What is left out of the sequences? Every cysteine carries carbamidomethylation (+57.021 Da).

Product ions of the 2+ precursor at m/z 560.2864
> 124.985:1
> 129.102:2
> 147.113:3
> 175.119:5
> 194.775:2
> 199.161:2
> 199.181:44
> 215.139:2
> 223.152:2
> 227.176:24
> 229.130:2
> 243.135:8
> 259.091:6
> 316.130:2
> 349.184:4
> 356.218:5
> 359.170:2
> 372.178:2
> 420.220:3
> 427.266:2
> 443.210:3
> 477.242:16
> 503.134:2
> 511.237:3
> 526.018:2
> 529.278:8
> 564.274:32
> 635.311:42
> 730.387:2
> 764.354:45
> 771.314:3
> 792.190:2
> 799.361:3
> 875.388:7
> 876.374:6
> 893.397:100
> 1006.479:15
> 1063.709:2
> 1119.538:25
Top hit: LLEEASGASSR
Match probability: 99%
Modified residues: none; Chemical formula: C45H78N14O19; Theoretical neutral mass: 1118.5568 Da; Bond coverage: 9 of 10; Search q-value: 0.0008; Organism: Trichoplusia ni; Measured neutral mass: 1118.558 Da; Residues whose order the peaks leave open: none
Assigned peaks:
> 124.985:1 ?
> 129.102:2 ?
> 147.113:3 ?
> 175.119:5 y1
> 194.775:2 ?
> 199.161:2 ?
> 199.181:44 a2
> 215.139:2 int(LE-CO)
> 223.152:2 ?
> 227.176:24 b2
> 229.130:2 ?
> 243.135:8 int(LE)
> 259.091:6 int(EE)
> 316.130:2 ?
> 349.184:4 y3
> 356.218:5 b3
> 359.170:2 ?
> 372.178:2 int(LEE)
> 420.220:3 y4
> 427.266:2 ?
> 443.210:3 ?
> 477.242:16 y5
> 503.134:2 ?
> 511.237:3 ?
> 526.018:2 ?
> 529.278:8 ?
> 564.274:32 y6
> 635.311:42 y7
> 730.387:2 ?
> 764.354:45 y8
> 771.314:3 ?
> 792.190:2 ?
> 799.361:3 ?
> 875.388:7 y9-H2O
> 876.374:6 y9-NH3
> 893.397:100 y9
> 1006.479:15 y10
> 1063.709:2 ?
> 1119.538:25 ?

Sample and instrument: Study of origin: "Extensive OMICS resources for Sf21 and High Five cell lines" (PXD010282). The study covers Spodoptera frugiperda and Trichoplusia ni. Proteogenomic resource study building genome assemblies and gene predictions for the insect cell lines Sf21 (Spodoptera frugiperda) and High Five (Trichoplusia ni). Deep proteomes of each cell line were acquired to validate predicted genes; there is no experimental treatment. The sample: strain: High Five; material: cells; extract: tryptic peptides, high pH reversed-phase prefractionated; method: MaxQuant Andromeda peak list, HCD FTMS. The digest was prepared with trypsin. Fragments with a clear isotope pattern were recalculated as singly charged ions.